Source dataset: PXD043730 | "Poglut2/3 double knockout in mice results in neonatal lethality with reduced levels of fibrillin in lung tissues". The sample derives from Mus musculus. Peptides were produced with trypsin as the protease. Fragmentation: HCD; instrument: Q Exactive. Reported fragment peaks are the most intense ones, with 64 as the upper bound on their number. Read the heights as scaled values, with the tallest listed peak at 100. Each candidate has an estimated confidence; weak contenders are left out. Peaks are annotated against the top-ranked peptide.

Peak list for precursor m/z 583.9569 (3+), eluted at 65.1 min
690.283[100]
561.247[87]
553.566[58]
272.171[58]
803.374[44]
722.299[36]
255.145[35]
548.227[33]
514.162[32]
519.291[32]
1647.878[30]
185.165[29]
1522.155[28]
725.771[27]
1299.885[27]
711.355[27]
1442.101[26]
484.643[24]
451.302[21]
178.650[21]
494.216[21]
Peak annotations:
185.165: a2
255.145: y2-NH3
272.171: y2
561.247: y4
690.283: y5
711.355: b8-H2O
803.374: y6
Candidate: VLGVESGSAFLEC(cam)EPR
Reliability: probable
PTMs: carbamidomethylation on C13
Chemical formula: C75H120N20O26S
Calculated mass: 1748.8403 Da
Mass error: +4.9 ppm
Bonds covered: 4 of 15
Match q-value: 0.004
From protein: Semaphorin-3B (Sema3b, Q62177)
Protein's organism: Mus musculus
Neutral mass: 1748.849 Da
Order not shown by the fragments: V1-F10, C13-E14, P15-R16